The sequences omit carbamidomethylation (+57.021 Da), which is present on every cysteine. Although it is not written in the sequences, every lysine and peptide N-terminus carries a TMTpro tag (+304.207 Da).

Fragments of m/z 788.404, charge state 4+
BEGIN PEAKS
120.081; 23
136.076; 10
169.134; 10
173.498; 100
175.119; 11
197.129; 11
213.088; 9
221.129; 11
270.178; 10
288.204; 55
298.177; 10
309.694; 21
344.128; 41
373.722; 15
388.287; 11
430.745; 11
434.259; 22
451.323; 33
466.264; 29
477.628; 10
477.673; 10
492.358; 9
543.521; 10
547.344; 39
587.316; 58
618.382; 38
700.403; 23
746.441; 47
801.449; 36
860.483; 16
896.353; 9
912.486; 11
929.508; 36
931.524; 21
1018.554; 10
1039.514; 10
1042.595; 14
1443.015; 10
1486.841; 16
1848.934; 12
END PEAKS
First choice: ELAQNASSDTPMDPVTFIQTLPSDLR, 0.99
Calculated monoisotopic mass: 3149.5875 Da
Cleavages seen: 15 of 25
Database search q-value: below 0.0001
Protein: E3 ubiquitin-protein ligase HUWE1 (Huwe1, Q7TMY8)
Protein's organism: Mus musculus
Observed mass: 3149.587 Da
Peaks accounted for:
| m/z | ion |
|---|---|
| 120.08 | imm. F |
| 169.13 | int. PV-CO |
| 175.12 | y1 |
| 197.13 | int. PV |
| 213.09 | int. DP |
| 288.20 | y2 |
| 298.18 | int. PVT |
| 344.13 | int. PMD |
| 434.26 | b1 |
| 547.34 | b2 |
| 587.32 | y5 |
| 618.38 | b3 |
| 700.40 | y6 |
| 746.44 | b4 |
| 801.45 | y7 |
| 860.48 | b5 |
| 912.49 | y8-NH3 |
| 929.51 | y8 |
| 931.52 | b6 |
| 1018.55 | b7 |
| 1042.60 | y9 |
| 1486.84 | y13 |

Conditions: Organism of origin: Mus musculus. Enzyme: trypsin. The spectra come from Orbitrap Fusion, and fragmentation was by HCD.